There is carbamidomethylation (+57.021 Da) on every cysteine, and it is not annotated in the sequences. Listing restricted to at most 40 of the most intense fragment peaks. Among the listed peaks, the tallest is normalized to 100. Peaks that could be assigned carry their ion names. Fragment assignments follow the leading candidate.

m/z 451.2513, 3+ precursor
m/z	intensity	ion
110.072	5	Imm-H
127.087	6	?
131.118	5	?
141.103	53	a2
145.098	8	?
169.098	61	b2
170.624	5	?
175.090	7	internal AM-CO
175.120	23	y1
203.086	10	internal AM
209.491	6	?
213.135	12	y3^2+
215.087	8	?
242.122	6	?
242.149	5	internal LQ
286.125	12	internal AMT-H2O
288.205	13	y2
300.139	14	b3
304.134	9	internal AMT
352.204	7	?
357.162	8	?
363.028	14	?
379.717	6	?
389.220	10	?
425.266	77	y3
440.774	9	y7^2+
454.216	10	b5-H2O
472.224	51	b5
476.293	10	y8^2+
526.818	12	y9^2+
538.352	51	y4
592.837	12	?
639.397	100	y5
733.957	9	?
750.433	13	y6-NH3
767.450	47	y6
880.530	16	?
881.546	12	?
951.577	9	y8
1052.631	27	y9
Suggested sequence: PAMTALQTLHLR
Conf.: 0.90
Modifications: none
Calculated mass: 1350.7442 Da
Error: -9.0 ppm
Residues the ladder does not order: P1-A2

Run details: Species: Homo sapiens. Fragmentation type: HCD.